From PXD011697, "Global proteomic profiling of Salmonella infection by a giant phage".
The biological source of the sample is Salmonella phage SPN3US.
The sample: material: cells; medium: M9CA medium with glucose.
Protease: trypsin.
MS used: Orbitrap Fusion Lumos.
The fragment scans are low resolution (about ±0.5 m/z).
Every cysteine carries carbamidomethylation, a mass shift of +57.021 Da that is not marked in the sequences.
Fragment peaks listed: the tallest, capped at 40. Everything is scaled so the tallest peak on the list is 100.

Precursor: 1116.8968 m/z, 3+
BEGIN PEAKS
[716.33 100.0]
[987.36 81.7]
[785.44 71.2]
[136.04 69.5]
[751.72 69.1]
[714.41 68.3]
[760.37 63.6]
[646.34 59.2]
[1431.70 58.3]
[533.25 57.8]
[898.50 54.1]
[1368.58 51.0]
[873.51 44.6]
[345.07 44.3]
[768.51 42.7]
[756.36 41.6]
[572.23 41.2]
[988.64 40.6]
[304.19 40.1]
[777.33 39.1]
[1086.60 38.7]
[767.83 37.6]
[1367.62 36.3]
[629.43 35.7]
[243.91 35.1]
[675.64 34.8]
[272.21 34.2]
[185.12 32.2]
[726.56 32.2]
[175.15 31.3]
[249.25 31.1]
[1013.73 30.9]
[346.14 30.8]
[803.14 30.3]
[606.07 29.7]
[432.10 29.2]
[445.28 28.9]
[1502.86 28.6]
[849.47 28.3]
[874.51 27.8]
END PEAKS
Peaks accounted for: y1 (175.15), y2 (304.19), y3 (432.10), y4 (533.25), y5 (646.34), y6 (760.37), y7 (873.51), y9 (1086.60), y12 (1431.70), y12^2 (716.33), y13 (1502.86), b6 (714.41), b7 (785.44), b8 (898.50), a4 (445.28), imm Y (136.04), y7 13C (874.51)
Peptide: KNETQLALDGGDNLTYIAPTM[Oxidation]VNLNLTQER [99%]
Mods: oxidation on M21
Chemical formula: C142H234N40O51S
Mass error: +0.5 ppm
Intensity explained: 49%
Observed mass: 3347.669 Da
Residues whose order the peaks leave open: K1-L6, D9-I17, P19-M21, V22-N23